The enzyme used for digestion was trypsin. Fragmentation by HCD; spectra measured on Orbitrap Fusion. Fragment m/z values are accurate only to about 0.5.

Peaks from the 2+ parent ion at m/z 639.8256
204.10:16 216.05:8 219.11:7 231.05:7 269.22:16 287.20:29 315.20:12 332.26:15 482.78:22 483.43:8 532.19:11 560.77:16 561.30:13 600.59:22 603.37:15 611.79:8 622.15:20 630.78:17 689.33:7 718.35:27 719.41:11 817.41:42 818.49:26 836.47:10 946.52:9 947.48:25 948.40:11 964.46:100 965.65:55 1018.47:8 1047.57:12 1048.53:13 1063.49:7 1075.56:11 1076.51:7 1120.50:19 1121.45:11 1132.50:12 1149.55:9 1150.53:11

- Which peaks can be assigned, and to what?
  y2+ +GK (204.10); y4+ +GA (332.26); y6+ +RD (603.37); y7+ +D (718.35); y8+ +V (817.41); y9+ +F (964.46); y9++ (482.78); y10+ +V (1063.49); y10++ (532.19); y11+ +G (1120.50); y11++ (560.77); y12++ +T (611.79); b3+ +GTG (216.05); b4+ +V (315.20); b6+ +FV (561.30); b9+ +DRD (947.48); b11+ +GA (1075.56); b12+ +G (1132.50); y9-H2O+ (946.52); a4+ (287.20); a11+ (1047.57); parent-H2O++ (630.78); y7+ iso1 (719.41); y8+ iso1 (818.49); b9+ iso1 (948.40); y9+ iso1 (965.65); b11+ iso1 (1076.51); y11+ iso1 (1121.45)

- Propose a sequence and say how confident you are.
  GTGVFVDRDGAGK (high)

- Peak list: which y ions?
  y2, y4, y6, y7, y8, y9, y10, y11 and y12.

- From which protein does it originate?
  Glyceraldehyde-3-phosphate dehydrogenase GAPA2, chloroplastic (GAPA2, Q9LPW0), residues 161 to 173 (shared; other genes: 1).

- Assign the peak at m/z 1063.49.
  m/z 1063.49 is y10+: the last 10 residues (VFVDRDGAGK), charge 1+.

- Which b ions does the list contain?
  b3, b4, b6, b9, b11 and b12.